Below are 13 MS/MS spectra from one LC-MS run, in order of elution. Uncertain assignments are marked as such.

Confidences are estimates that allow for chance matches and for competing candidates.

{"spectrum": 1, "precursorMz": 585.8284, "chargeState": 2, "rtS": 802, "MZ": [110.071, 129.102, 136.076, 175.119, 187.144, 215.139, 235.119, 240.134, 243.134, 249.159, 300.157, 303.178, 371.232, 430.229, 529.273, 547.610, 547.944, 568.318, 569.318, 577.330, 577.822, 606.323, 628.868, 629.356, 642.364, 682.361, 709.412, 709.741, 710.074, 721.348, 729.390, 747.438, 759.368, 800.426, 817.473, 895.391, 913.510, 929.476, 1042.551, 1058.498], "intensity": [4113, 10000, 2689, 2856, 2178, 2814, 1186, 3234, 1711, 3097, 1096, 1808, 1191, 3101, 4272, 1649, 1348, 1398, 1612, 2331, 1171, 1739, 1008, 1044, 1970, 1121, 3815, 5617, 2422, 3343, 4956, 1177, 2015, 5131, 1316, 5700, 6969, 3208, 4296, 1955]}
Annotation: 175.119 y(1)+ +R | 303.178 y(2)+ +Q | 529.273 y(4)+ +PE | 642.364 y(5)+ +L | 729.390 y(6)+ +S | 800.426 y(7)+ +A | 913.510 y(8)+ +L | 1042.551 y(9)+ +E | 371.232 b(3)+ +KEL | 240.134 b(2)-H2O+
Plausible peptides:
* KELASLPEQR | 0.99

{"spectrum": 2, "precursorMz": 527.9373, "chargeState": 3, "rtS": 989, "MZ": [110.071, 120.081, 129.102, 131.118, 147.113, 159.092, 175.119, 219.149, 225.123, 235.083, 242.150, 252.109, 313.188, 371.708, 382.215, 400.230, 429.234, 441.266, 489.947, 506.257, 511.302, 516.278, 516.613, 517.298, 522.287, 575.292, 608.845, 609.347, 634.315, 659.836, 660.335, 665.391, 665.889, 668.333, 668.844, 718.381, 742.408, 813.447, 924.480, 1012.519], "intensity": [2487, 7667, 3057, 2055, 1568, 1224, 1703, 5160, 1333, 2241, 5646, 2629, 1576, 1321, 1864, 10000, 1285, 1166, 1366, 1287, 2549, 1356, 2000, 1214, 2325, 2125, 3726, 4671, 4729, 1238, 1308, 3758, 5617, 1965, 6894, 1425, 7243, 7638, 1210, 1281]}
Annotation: 147.113 y(1)+ +K | 225.123 y(5)++ | 506.257 y(6)+ +G | 634.315 y(8)+ +GA | 1012.519 y(12)+ | 575.292 y(13)++ +H | 668.333 y(14)++ +W | 129.102 y(1)-H2O+ | 219.149 a(2)+ | 110.071 imm(H) | 120.081 imm(F) | 159.092 imm(W)
Plausible peptides:
* VFWHGHAIGAGSGASK | 0.90
Another precursor seems to contribute: IQAPQVVDGK [z=2] - 242.150 b(2)+ | 313.188 b(3)+ | 517.298 y(5)+ | 742.408 y(7)+ | 813.447 y(8)+

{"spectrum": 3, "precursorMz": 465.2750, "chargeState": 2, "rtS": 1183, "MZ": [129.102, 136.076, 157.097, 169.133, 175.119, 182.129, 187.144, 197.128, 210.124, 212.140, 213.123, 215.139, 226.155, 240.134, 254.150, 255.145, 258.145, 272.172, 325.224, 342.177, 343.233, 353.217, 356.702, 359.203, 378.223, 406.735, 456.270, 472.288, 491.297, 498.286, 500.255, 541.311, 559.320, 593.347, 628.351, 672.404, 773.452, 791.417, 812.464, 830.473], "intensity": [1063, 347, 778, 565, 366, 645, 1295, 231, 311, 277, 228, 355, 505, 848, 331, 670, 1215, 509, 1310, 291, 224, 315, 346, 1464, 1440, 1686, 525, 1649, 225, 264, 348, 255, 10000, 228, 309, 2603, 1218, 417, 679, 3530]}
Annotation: 175.119 y(1)+ +R | 272.172 y(2)+ +P | 359.203 y(3)+ +S | 472.288 y(4)+ +L | 559.320 y(5)+ +S | 672.404 y(6)+ +I | 773.452 y(7)+ +T | 830.473 y(8)+ +G | 157.097 b(2)+ +VG | 258.145 b(3)+ +T | 255.145 y(2)-NH3+ | 342.177 y(3)-NH3+ | 541.311 y(5)-H2O+ | 378.223 y(7)-H2O++ | 812.464 y(8)-H2O+ | 406.735 y(8)-H2O++ | 240.134 b(3)-H2O+ | 353.217 b(4)-H2O+ | 129.102 a(2)+ | 456.270 p-H2O++ | 187.144 internal TI-CO | 197.128 internal TI-H2O | 215.139 internal TI
Plausible peptides:
* VGTISLSPR | 0.99

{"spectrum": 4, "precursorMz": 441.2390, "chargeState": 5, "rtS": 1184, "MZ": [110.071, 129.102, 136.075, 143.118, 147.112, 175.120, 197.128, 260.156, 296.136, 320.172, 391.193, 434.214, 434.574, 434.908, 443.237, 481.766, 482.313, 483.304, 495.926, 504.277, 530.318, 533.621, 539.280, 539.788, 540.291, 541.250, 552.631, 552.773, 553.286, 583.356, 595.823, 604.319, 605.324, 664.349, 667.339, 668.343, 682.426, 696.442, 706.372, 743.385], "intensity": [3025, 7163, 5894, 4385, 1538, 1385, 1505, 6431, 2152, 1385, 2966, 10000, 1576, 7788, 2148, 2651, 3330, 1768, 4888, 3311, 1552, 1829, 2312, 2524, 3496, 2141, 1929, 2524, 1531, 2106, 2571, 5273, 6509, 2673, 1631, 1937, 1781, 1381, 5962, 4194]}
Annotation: 175.120 y(1)+ +R | 391.193 y(3)+ +SE | 504.277 y(4)+ +L | 605.324 y(5)+ +T | 706.372 y(6)+ +T | 481.766 y(9)++ +AGK | 539.280 y(10)++ +D | 595.823 y(11)++ +I | 664.349 y(12)++ +H | 443.237 y(12)+++ | 743.385 y(14)++ +SA | 495.926 y(14)+++ | 533.621 y(15)+++ +I | 552.631 y(16)+++ +G | 320.172 b(2)+ +YR | 434.214 b(3)+ +N | 604.319 b(5)+ +IG | 296.136 internal SAH | 110.071 imm(H) | 136.075 imm(Y)
Plausible peptides:
* YRNIGISAHIDAGKTTLSER | 0.99

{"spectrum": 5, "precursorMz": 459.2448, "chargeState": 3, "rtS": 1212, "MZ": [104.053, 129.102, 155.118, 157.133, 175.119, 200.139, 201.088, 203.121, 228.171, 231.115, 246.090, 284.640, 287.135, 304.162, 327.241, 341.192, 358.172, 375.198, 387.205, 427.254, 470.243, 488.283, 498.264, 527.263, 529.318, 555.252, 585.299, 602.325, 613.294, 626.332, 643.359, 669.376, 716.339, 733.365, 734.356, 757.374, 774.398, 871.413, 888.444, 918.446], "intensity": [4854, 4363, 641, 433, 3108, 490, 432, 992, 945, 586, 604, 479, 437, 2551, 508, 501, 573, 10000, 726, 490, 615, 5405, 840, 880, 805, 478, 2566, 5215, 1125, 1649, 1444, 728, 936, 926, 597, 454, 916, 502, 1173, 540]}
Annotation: 175.119 y(1)+ +R | 304.162 y(2)+ +E | 375.198 y(3)+ +A | 488.283 y(4)+ +I | 602.325 y(5)+ +N | 733.365 y(6)+ +M | 918.446 y(8)+ +AN | 228.171 b(2)+ +VK | 327.241 b(3)+ +V | 529.318 b(5)+ +MA | 643.359 b(6)+ +N | 774.398 b(7)+ +M | 888.444 b(8)+ +N | 287.135 y(2)-NH3+ | 358.172 y(3)-NH3+ | 585.299 y(5)-NH3+ | 716.339 y(6)-NH3+ | 155.118 b(3)-H2O++ | 626.332 b(6)-NH3+ | 757.374 b(7)-NH3+ | 871.413 b(8)-NH3+ | 201.088 internal AE | 203.121 internal VM-CO | 231.115 internal VM | 246.090 internal NM | 104.053 imm(M)
Plausible peptides:
* VKVMANMNIAER | 0.95

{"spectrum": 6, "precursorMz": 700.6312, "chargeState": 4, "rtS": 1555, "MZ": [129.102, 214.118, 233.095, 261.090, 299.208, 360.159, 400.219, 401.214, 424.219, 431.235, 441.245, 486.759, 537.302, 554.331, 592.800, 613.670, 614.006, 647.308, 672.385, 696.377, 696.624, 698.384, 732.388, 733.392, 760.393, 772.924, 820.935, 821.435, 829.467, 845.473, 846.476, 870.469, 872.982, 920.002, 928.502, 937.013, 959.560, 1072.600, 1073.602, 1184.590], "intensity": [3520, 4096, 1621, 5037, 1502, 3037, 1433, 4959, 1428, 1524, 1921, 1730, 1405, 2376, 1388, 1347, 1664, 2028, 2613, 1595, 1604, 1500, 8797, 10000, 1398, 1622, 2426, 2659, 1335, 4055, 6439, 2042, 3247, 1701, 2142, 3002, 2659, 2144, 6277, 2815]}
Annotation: 431.235 y(3)+ +QQR | 647.308 y(5)+ +TD | 760.393 y(6)+ +L | 772.924 y(13)++ | 829.467 y(14)++ +L | 872.982 y(15)++ +S | 937.013 y(16)++ +Q | 400.219 b(4)+ | 698.384 b(7)+ +ALN | 928.502 y(16)-NH3++ | 696.377 p-NH3++++ | 696.624 p-NH3++++ M+1
Plausible peptides:
* KAAEALNTQQSLTNKLAEKLTDQQR | 0.90

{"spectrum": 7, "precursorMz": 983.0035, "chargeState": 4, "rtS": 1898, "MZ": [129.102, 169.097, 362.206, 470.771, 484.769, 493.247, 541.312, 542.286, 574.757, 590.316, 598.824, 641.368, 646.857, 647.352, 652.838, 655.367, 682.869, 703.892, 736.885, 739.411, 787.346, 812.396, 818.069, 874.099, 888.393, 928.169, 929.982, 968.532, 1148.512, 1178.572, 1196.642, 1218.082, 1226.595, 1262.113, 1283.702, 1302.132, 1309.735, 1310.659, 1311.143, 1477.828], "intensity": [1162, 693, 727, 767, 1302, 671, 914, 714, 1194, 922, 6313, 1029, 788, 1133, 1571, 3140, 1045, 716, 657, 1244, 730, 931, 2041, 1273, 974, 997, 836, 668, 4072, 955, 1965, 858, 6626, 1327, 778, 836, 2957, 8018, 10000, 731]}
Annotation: 362.206 y(3)+ +SQK | 493.247 y(4)+ +M | 787.346 y(6)+ +MY | 888.393 y(7)+ +T | 1148.512 y(9)+ +PY | 574.757 y(9)++ | 1226.595 y(21)++ | 818.069 y(21)+++ | 1262.113 y(22)++ +A | 874.099 y(23)+++ +P | 968.532 b(8)+ | 484.769 b(8)++ | 541.312 b(9)++ +L | 1196.642 b(10)+ +D | 598.824 b(10)++ | 1309.735 b(11)+ +L | 655.367 b(11)++ | 703.892 b(12)++ +P | 1477.828 b(13)+ +A | 739.411 b(13)++ | 129.102 y(1)-H2O+ | 1218.082 y(21)-NH3++ | 1302.132 y(23)-NH3++ | 590.316 b(10)-NH3++ | 646.857 b(11)-NH3++ | 169.097 internal PA
Plausible peptides:
* SFKHLNQLLDLPAPGGTHRIEVTQQPYTMYMSQK | 0.90

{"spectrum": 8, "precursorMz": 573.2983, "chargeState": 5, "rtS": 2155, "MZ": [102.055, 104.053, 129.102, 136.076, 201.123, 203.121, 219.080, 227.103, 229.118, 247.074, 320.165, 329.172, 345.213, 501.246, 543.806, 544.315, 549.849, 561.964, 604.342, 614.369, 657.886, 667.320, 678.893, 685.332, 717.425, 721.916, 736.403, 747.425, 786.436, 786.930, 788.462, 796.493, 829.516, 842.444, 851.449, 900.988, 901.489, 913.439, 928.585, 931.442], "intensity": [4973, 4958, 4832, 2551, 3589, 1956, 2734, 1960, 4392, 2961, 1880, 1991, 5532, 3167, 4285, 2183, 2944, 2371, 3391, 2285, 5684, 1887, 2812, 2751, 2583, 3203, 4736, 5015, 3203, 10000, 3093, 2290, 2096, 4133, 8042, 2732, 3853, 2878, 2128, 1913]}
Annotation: 345.213 y(3)+ +PTK | 829.516 y(7)+ | 928.585 y(8)+ +V | 549.849 y(10)++ +AV | 614.369 y(11)++ +E | 678.893 y(12)++ +E | 736.403 y(13)++ +D | 786.930 y(14)++ +T | 851.449 y(15)++ +E | 900.988 y(16)++ +V | 129.102 y(1)-H2O+ | 842.444 y(15)-H2O++ | 501.246 b(4)-H2O+ | 685.332 b(6)-H2O+ | 913.439 b(8)-H2O+ | 102.055 a(1)+ | 201.123 internal SL | 219.080 internal DM-CO | 229.118 internal LD | 247.074 internal DM | 104.053 imm(M) | 901.489 y(16)++ M+1
Plausible peptides:
* EFKNPSLDMVETDEEAVVKDLKPTK | 0.90

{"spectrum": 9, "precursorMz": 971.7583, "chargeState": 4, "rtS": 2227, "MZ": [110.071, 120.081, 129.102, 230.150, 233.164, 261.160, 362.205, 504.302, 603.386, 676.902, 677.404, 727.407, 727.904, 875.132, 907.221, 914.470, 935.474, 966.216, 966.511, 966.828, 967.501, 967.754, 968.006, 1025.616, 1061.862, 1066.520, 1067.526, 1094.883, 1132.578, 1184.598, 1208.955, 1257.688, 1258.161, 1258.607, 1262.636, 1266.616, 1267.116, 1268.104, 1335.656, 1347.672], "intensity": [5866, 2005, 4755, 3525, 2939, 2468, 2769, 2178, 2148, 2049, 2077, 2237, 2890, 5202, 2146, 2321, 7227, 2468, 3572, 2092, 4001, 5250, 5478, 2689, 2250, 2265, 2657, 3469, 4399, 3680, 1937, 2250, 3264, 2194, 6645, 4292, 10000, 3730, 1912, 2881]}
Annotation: 935.474 y(8)+ | 1066.520 y(9)+ +M | 1262.636 y(11)+ +PV | 1266.616 y(21)++ | 261.160 b(2)+ +LF | 362.205 b(3)+ +T | 603.386 b(5)+ +KL | 676.902 b(12)++ | 233.164 a(2)+ | 967.501 p-NH3++++ | 110.071 imm(H) | 120.081 imm(F) | 677.404 b(12)++ M+1 | 967.754 p-NH3++++ M+1 | 968.006 p-NH3++++ M+2 | 1067.526 y(9)+ M+1 | 1267.116 y(21)++ M+1
Plausible peptides:
* LFTKLVEGITLHPIYNKWDEHSPVMPAGQFPYR | 0.60

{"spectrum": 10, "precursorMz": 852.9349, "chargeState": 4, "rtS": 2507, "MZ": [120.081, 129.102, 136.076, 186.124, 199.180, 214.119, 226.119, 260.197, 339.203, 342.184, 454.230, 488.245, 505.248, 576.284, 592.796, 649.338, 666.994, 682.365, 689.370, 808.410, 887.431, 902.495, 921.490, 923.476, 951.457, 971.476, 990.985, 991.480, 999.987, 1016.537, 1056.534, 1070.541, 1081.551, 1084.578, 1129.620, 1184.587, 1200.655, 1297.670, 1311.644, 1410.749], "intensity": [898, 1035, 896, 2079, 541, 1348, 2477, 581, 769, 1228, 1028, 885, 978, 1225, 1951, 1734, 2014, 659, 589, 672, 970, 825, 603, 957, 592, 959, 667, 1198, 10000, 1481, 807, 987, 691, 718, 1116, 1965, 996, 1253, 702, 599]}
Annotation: 260.197 y(2)+ +LK | 1081.551 y(9)+ | 1311.644 y(11)+ +TE | 887.431 y(15)++ | 951.457 y(16)++ +Q | 999.987 y(17)++ +P | 666.994 y(17)+++ | 1056.534 y(18)++ +L | 214.119 b(2)+ +NV | 923.476 b(8)+ | 1070.541 b(9)+ +F | 1184.587 b(10)+ +N | 592.796 b(10)++ | 1297.670 b(11)+ +L | 649.338 b(11)++ | 1410.749 b(12)+ +L | 129.102 y(1)-H2O+ | 990.985 y(17)-H2O++ | 991.480 y(17)-NH3++ | 186.124 a(2)+ | 226.119 internal PQ | 339.203 internal LPQ | 454.230 internal PQID | 120.081 imm(F) | 136.076 imm(Y)
Plausible peptides:
* NVYPHQIAFNLLPQIDSFTENGYTKEELK | 0.90

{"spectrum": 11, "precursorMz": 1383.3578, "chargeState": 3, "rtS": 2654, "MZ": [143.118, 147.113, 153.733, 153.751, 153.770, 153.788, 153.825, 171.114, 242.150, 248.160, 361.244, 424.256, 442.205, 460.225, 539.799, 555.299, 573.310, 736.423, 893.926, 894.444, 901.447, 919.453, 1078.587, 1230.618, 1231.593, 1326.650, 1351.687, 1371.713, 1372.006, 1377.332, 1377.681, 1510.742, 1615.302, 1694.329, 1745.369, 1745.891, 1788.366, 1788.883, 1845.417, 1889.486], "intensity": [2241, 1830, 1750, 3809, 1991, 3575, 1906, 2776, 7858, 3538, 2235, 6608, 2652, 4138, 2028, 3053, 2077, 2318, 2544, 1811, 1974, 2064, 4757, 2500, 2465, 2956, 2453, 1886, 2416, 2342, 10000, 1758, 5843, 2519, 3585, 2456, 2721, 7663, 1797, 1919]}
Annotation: 147.113 y(1)+ +K | 248.160 y(2)+ +T | 361.244 y(3)+ +L | 736.423 y(6)+ +VFE | 1078.587 y(9)+ +ARD | 539.799 y(9)++ | 1351.687 y(12)+ +GTD | 893.926 y(16)++ | 1231.593 y(22)++ | 1615.302 y(29)++ | 1694.329 y(31)++ +GT | 1788.366 y(33)++ +ST | 1326.650 y(37)+++ | 171.114 b(2)+ +AV | 242.150 b(3)+ +A | 460.225 b(5)+ +MS | 573.310 b(6)+ +I | 919.453 b(10)+ | 1371.713 b(14)+ | 442.205 b(5)-H2O+ | 555.299 b(6)-H2O+ | 901.447 b(10)-H2O+ | 143.118 a(2)+ | 1377.332 p-H2O+++ | 1377.681 p-NH3+++
Plausible peptides:
* AVAMSISTGTPLNKLSDEQFASISNAYGTDARDVFELTK | 0.90

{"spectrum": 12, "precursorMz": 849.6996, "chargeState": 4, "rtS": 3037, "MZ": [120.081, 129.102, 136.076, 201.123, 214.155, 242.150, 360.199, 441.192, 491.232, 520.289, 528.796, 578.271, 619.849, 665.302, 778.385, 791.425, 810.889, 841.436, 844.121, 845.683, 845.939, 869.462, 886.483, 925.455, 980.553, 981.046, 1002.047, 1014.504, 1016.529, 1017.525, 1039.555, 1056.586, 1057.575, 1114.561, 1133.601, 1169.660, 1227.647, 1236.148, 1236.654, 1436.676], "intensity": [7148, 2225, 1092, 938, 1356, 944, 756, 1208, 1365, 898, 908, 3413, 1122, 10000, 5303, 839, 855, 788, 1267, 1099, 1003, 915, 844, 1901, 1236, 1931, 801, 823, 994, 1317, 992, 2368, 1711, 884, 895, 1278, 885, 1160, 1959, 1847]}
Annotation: 360.199 y(3)+ +QGR | 491.232 y(4)+ +M | 578.271 y(5)+ +S | 665.302 y(6)+ +S | 778.385 y(7)+ +L | 925.455 y(8)+ +F | 1436.676 y(13)+ | 242.150 b(2)+ +QL | 886.483 b(7)+ | 1056.586 b(9)+ +LG | 528.796 b(9)++ | 1169.660 b(10)+ +I | 980.553 b(17)++ | 1236.148 b(22)++ | 869.462 b(7)-NH3+ | 1039.555 b(9)-NH3+ | 520.289 b(9)-NH3++ | 619.849 b(11)-H2O++ | 1227.647 b(22)-NH3++ | 214.155 a(2)+ | 201.123 internal IS | 120.081 imm(F) | 136.076 imm(Y) | 1236.654 b(22)++ M+1
Plausible peptides:
* QLVRYPELGISLDFSKLPLDDAFLSSMQGR | 0.90

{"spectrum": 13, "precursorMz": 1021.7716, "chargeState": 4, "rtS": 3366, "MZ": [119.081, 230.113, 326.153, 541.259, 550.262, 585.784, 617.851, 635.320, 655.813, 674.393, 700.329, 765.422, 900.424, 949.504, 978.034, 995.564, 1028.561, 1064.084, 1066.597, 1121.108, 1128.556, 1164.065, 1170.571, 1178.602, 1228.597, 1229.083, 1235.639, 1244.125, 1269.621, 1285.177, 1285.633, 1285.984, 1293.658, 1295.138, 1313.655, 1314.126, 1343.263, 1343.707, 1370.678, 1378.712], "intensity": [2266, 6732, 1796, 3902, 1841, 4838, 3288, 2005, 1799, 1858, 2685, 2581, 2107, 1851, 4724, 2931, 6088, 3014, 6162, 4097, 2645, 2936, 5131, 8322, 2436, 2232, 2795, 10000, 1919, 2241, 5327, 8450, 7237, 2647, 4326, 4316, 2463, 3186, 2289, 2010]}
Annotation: 978.034 y(19)++ | 1028.561 y(20)++ +T | 1064.084 y(21)++ +A | 1121.108 y(22)++ +N | 1178.602 y(23)++ +D | 1244.125 y(24)++ +M | 1293.658 y(25)++ +V | 1378.712 y(27)++ +AV | 1285.633 y(37)+++ | 230.113 b(2)+ +TQ | 1170.571 b(10)+ | 1313.655 y(12)-H2O+ | 1235.639 y(24)-NH3++ | 1285.177 y(25)-NH3++ | 326.153 internal PPM
Plausible peptides:
* TQPPMPNYIQSAAVVMDNATGALLAVVGGRDAEESKLNR | 0.90

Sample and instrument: Derived from Akkermansia muciniphila ATCC BAA-835. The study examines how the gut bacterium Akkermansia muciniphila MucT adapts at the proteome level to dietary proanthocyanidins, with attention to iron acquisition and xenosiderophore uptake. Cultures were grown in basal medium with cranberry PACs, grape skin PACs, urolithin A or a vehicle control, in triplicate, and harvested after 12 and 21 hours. The sample was digested using trypsin. Spectra were recorded on Orbitrap Exploris 480 using HCD fragmentation.